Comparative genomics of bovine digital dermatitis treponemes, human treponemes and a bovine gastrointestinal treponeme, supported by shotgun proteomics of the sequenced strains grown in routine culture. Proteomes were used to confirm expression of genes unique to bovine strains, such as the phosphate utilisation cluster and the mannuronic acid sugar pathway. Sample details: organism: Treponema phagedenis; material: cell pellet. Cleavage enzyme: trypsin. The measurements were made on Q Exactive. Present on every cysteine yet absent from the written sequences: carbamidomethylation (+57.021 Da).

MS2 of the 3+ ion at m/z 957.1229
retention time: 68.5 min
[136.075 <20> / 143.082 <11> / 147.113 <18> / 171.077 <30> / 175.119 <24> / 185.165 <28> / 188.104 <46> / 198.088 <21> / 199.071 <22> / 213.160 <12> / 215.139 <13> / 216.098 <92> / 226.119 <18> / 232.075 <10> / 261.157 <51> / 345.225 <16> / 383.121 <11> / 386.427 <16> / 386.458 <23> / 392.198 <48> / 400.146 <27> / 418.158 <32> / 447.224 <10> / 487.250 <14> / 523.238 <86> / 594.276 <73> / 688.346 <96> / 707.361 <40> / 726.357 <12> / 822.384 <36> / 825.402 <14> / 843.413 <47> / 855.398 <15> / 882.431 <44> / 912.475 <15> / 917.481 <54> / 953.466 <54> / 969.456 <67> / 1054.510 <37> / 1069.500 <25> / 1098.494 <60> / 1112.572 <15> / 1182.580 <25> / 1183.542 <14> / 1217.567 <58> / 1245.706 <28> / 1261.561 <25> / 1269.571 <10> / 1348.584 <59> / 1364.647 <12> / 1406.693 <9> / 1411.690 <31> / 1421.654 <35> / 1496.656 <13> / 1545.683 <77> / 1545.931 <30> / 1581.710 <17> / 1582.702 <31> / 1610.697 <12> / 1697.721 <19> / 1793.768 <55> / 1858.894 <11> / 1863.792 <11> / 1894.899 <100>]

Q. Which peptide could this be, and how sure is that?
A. VIFGDNVFIAPDCGFYTAGHPMDVAR (99%)

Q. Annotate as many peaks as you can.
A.
ion	m/z
y1	175.119
y3	345.225
y6	688.346
y7	825.402
y8	882.431
y9	953.466
y10	1054.510
y11	1217.567
y12	1364.647
y13	1421.654
y14	1581.710
y16	1793.768
b2	213.160
a2	185.165
immonium Y	136.075
y14 isotope	1582.702
Further peaks fit a co-eluting peptide: NTSDFSYEFDLAMMNK/2 at m/z 956.91, with y1 147.113, b2 216.098, y2 261.157, y3 392.198, b4 418.158, y4 523.238, y5 594.276, y6 707.361, y7 822.384, y8 969.456, y9 1098.494, y10 1261.561, y13 1610.697, y14 1697.721